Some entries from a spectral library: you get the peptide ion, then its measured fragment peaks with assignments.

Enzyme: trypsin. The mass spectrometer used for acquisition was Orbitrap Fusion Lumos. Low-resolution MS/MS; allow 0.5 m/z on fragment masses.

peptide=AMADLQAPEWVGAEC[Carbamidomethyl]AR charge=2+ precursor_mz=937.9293
127.20 9
129.18 7
136.15 7
175.10 33 y1 or a2
185.16 6 b2-H2O
200.14 8
201.23 9
203.11 29 b2
227.23 9
229.20 9 y2-NH3
242.14 14
243.17 6
246.25 6
258.17 5
271.17 9
274.10 10 b3
298.21 7
300.14 14
313.28 8
316.15 10
318.11 16
343.20 5
347.17 7
357.19 10
371.19 15 b4-H2O
385.25 8
389.15 30 b4
406.25 11 y3
413.25 9
415.19 8
428.29 12
431.29 8
442.23 6
454.23 7
456.20 10
457.21 7
460.19 7
474.24 14 a5
479.25 9
484.28 6 b5-H2O
499.31 11
500.21 5
502.38 9 b5
535.11 6 y4
537.31 6
570.30 9
573.22 6
588.06 5
606.31 5 y5
630.34 7 b6
646.20 5 y6-NH3
663.31 35 y6
664.31 5 y6 iso1
701.30 8 b7
762.32 19 y7
907.38 6
929.49 5
948.48 23 y8
1077.48 6 y9
1174.49 100 y10
1175.48 16 y10 iso1
1245.54 32 y11
1246.58 7 y11 iso1
1373.56 9 y12
Posterior probability: 0.99

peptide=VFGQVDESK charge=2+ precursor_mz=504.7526
110.14 4
120.22 78 Imm-F
129.12 11 y1-H2O
130.07 5
147.20 11 y1
169.13 3
175.20 4
181.18 10
186.17 14
205.18 5
212.27 3
216.22 4 y2-H2O
217.15 5 y2-NH3
219.17 88 a2
229.19 3 b2-H2O
230.17 8
234.21 17 y2
245.11 4
247.20 19 b2
260.27 4
272.28 4
274.46 3
283.51 7
285.27 6
304.20 5 b3
330.26 5
331.35 5
333.22 11
340.30 4
344.20 7
345.20 11 y3-H2O
363.25 11 y3
385.66 3
388.14 5
396.71 35
400.21 5
430.22 3
432.30 4 b4
443.45 5
445.79 3
454.33 3
455.30 5 y8++
460.20 5 y4-H2O
478.27 23 y4
482.77 11
483.54 3
487.26 4
496.22 16
529.29 5
548.40 4
549.39 6
565.34 3
566.44 4
573.40 6
577.34 24 y5
674.51 3
688.38 5 y6-NH3
705.46 9 y6
744.42 4 y7-H2O
745.37 6 y7-NH3
762.44 100 y7
763.45 11 y7 iso1
909.51 35 y8
910.48 5 y8 iso1
Posterior probability: 0.99

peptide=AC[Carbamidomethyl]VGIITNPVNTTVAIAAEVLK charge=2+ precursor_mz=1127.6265
215.22 15
232.15 60 b2
240.18 23
242.21 13 y2-H2O
254.19 13
260.19 25 y2
270.20 18
284.14 16
300.22 17
311.26 23
317.17 28
331.21 25 b3
339.33 16
341.31 13 y3-H2O
343.23 15
355.28 16
358.25 14
359.25 20 y3
360.24 13
367.34 14
371.15 25
383.35 13
388.19 95 b4
389.26 21 b4 iso1
399.26 18
402.28 23
410.26 31
412.25 16
430.26 24
456.23 26
457.29 14
471.29 14 y4-NH3
473.28 63 a5
474.26 17
484.27 12 b5-NH3
501.26 100 b5
502.28 32 b5 iso1
559.44 26 y5
569.36 16
584.34 12
585.27 15
586.33 21 a6
614.38 25 b6
615.40 12
630.35 49 y6
631.45 21 y6 iso1
683.34 19
698.30 17
715.35 16 b7
743.46 22 y7
744.58 15
796.45 13 y8-H2O
812.40 14 b8-NH3
814.53 38 y8
815.50 24 y8 iso1
1014.57 12 y10
1115.63 17 y11
1116.66 17
1229.69 18 y12
1230.67 19
1425.75 47 y14
1426.80 78
1540.88 12
1641.86 22
Posterior probability: 0.99

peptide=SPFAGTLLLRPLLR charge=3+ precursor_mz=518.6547
102.17 3
120.21 29 Imm-F
129.13 4
136.14 12
143.29 4
147.11 4
157.19 24 a2 or y1-H2O
169.24 3
175.15 9 y1
185.18 16 b2
187.27 4
191.24 5
215.22 5
217.22 9
219.19 4
233.24 6
235.17 4
245.18 6
261.18 5
272.25 3
278.20 3
298.21 5
314.24 4 b3-H2O
316.21 3
332.26 13 b3
369.18 3
379.31 4
390.14 7
403.32 7 b4
405.42 4
431.33 5
440.62 3
462.11 5
483.45 3
489.20 5
489.81 30 y13+++
497.48 5 y8++
498.40 3
500.37 6
501.29 4
510.18 8
511.27 4
512.50 5
542.30 9
543.32 10 b6-H2O
544.35 6
548.02 5 y9++
560.35 5
561.65 5
576.44 46 y10++
577.14 6
581.36 5
582.36 3
602.55 4
612.00 81 y11++
641.37 9
642.41 5
685.57 100 y12++
728.37 5
729.40 4
733.90 5
754.37 4
825.43 4
831.46 5
Posterior probability: 0.99